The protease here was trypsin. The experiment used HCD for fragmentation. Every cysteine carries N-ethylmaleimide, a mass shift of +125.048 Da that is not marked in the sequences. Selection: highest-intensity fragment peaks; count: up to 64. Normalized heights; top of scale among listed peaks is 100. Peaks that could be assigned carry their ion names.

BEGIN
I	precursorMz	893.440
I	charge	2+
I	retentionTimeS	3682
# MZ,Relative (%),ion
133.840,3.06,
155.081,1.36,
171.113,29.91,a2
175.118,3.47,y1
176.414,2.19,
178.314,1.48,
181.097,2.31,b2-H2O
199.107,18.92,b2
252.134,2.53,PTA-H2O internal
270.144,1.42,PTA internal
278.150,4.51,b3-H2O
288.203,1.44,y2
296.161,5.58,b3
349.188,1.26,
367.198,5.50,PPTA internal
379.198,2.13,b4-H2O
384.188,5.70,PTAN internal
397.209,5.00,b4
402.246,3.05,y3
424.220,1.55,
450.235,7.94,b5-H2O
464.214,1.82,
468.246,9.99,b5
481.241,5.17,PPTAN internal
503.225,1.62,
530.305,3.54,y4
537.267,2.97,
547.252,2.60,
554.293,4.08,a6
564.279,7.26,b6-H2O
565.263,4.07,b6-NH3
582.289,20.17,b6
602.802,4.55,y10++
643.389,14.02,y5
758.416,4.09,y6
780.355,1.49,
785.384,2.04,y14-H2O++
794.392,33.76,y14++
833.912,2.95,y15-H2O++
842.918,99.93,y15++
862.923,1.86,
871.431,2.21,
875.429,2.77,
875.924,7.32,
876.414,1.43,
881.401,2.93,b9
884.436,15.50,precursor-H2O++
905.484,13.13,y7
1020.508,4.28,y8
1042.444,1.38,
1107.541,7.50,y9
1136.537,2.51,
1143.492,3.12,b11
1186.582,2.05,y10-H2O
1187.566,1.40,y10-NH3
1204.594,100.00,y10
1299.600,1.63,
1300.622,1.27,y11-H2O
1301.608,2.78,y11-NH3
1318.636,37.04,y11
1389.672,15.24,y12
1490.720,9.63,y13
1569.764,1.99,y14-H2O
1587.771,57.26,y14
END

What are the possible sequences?
1. TPPTANPSDFDLQNIR (confidence 99%)

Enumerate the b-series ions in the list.
b2, b3, b4, b5, b6, b9 and b11.

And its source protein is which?
Cytosine deaminase (FGENESH: predicted gene_6.73, A0A0K3CFL8, Rhodotorula toruloides), residues 10 to 25.

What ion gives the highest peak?
m/z 1204.594 is assigned as y10, that is, the last 10 residues (PSDFDLQNIR), charge 1+.

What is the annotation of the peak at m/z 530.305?
m/z 530.305 is y4: the last 4 residues (QNIR), charge 1+.